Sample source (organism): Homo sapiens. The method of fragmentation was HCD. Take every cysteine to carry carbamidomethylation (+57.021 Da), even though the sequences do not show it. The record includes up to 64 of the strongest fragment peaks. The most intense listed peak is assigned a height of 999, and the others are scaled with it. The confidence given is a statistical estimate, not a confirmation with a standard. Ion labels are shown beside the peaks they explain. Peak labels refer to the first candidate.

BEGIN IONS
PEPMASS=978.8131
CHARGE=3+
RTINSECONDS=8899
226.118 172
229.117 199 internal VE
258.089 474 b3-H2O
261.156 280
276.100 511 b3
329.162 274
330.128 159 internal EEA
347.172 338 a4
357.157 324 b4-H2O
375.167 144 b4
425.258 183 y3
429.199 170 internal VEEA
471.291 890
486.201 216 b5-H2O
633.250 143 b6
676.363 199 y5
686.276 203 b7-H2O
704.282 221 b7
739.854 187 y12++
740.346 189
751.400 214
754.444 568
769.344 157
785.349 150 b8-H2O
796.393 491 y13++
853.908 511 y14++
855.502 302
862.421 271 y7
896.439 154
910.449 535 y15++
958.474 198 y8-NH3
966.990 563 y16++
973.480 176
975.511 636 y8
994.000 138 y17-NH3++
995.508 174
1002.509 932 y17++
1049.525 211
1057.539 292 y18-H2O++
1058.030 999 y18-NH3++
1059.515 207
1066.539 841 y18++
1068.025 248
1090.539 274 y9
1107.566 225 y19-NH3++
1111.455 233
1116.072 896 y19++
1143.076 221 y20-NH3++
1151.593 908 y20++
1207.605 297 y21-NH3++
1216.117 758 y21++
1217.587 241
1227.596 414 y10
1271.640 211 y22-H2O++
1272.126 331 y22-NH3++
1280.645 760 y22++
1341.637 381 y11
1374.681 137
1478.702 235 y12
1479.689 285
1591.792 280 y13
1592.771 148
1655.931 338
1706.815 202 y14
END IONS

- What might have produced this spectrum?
  MGSVEEAVQALIDLHNHDLGENHHLR
Confidence: confident, 99%

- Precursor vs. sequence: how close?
  The calculated m/z is 978.8140, so the error is -0.9 ppm.

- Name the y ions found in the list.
  y3, y5, y7, y8, y9, y10, y11, y12, y13, y14, y15, y16, y17, y18, y19, y20, y21 and y22.

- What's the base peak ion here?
  m/z 1058.030 is labelled y18-NH3++, which refers to the last 18 residues (QALIDLHNHDLGENHHLR), charge 2+ after loss of ammonia.

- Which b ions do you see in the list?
  b3, b4, b6 and b7.